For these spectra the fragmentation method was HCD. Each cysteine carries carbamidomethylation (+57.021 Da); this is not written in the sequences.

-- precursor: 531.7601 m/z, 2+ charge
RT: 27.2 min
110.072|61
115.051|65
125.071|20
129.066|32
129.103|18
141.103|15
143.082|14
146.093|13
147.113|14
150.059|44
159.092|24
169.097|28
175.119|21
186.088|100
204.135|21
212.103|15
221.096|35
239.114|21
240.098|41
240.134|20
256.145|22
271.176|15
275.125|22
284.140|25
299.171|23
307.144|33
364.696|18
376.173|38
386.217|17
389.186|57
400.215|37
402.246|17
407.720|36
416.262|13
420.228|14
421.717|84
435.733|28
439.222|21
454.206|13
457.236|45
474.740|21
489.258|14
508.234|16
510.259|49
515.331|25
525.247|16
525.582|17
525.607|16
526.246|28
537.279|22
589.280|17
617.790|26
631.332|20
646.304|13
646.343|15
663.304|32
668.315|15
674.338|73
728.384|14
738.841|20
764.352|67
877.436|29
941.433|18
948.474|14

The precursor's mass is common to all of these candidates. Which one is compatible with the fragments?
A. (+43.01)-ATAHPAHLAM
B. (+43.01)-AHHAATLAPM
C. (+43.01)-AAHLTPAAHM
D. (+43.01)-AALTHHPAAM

Answer: D ((+43.01)-AALTHHPAAM). Series b and y, matched ions: 7 for A, 5 for B, 10 for C and 17 for D.

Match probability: 99%
Ion assignments: b2 186.088 | b8²⁺ 421.717 | b6 674.338 | y7 764.352 | b1 115.051 | imm H 110.072 | y4 389.186 | b9²⁺ 457.236 | y1 150.059 | int THH 376.173 | y2 221.096 | y6 663.304 | y8 877.436 | int PA 169.097 | y5 526.246 | b3 299.171 | b5 537.279 | int HH 275.125 | int TH 239.114 | y9²⁺ 474.740 | y8²⁺ 439.222 | int PAA 240.134 | a3 271.176 | int PA-CO 141.103 | a6 646.343 | int LTHH 489.258 | y9 948.474 | int AA 143.082